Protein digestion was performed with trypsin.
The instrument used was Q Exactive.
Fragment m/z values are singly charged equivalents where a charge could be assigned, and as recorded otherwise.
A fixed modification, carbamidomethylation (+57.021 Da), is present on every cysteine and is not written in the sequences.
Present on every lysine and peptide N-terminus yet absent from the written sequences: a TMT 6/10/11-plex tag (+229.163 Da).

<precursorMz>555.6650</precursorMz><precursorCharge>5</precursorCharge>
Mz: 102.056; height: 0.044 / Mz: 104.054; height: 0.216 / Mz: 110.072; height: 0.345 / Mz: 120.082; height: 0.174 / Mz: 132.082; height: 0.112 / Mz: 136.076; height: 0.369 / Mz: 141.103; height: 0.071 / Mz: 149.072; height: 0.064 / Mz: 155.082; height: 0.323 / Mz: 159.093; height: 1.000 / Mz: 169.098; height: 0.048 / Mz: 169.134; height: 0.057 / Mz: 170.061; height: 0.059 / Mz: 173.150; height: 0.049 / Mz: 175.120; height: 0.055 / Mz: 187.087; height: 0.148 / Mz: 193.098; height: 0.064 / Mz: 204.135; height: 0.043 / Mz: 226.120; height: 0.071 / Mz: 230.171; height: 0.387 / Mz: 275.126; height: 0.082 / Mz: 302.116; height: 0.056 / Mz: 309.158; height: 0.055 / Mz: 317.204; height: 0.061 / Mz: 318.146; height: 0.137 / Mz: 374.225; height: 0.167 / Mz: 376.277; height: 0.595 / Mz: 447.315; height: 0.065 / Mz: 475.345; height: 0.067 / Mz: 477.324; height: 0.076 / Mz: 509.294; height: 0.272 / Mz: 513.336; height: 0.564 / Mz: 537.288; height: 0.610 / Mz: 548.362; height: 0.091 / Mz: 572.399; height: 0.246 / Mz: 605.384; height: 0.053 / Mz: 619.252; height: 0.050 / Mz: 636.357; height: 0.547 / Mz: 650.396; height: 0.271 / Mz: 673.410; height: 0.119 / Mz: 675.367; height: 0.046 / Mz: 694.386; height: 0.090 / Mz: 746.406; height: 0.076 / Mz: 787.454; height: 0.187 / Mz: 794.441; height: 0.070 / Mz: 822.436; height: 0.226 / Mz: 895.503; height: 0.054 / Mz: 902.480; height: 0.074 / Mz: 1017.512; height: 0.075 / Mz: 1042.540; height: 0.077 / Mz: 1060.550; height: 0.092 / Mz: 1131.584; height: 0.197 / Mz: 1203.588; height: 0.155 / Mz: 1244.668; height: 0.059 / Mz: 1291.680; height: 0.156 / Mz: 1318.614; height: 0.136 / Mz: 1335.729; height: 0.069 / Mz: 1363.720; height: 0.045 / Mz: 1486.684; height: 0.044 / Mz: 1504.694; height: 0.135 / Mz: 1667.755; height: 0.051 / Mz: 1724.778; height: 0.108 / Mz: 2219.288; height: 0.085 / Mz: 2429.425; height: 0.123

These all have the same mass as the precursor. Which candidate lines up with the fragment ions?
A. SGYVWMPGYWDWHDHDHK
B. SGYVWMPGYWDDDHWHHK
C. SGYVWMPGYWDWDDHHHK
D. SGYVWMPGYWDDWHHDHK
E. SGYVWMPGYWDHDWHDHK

C - SGYVWMPGYWDWDDHHHK.

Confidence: confident, 99%
What each peak is: 104.054: Imm-M, 110.072: Imm-H, 136.076: Imm-Y, 155.082: PG internal, 159.093: Imm-W, 230.171: whole tag, 275.126: HH internal, 302.116: WD internal, 317.204: b1, 318.146: PGY internal, 374.225: b2, 376.277: y1, 509.294: a3, 513.336: y2, 537.288: b3, 619.252: PGYWD internal, 636.357: b4, 650.396: y3, 787.454: y4, 794.441: a5, 822.436: b5, 902.480: y5, 1017.512: y6, 1203.588: y7, 1318.614: y8, 1486.684: y9-H2O, 1504.694: y9, 1667.755: y10, 1724.778: y11